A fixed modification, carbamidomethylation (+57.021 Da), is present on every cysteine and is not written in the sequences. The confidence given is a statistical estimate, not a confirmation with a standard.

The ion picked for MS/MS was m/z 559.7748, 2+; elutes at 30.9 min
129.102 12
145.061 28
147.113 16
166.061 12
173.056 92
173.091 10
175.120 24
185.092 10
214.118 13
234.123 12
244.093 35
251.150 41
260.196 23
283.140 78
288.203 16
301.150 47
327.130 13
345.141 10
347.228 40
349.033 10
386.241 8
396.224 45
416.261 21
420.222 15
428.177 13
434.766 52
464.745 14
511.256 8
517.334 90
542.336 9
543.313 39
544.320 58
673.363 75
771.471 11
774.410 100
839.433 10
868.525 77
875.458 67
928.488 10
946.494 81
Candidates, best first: {"(carb)-EATTEQQLR": "fairly confident, 90%"}
Modifications: carbamylation on the N-terminus
Chemical formula: C44H75N15O19
Theoretical neutral mass: 1117.5364 Da
Error: -1.2 ppm
Matched intensity: 50%
Bonds covered: 8 of 8
From protein: Betaine--homocysteine S-methyltransferase 1 (Bhmt, O35490)
Position in protein: 387-395
Observed mass: 1117.535 Da
Order taken from the database: none
Peak labels: 175.120 is y1 | 288.203 is y2 | 416.261 is y3 | 544.320 is y4 | 673.363 is y5 | 774.410 is y6 | 875.458 is y7 | 946.494 is y8 | 173.056 is b1 | 244.093 is b2 | 345.141 is b3 | 928.488 is y8-H2O | 464.745 is y8-H2O++ | 327.130 is b3-H2O | 428.177 is b4-H2O | 145.061 is a1 | 173.091 is internal AT

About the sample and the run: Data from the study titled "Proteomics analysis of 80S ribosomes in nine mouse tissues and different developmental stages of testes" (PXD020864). Sample: Mus musculus. Sample conditions: material: liver; time: adult; extract: 80S ribosome (monosome) proteins. enzyme=trypsin. Acquisition: HCD on Orbitrap Fusion Lumos.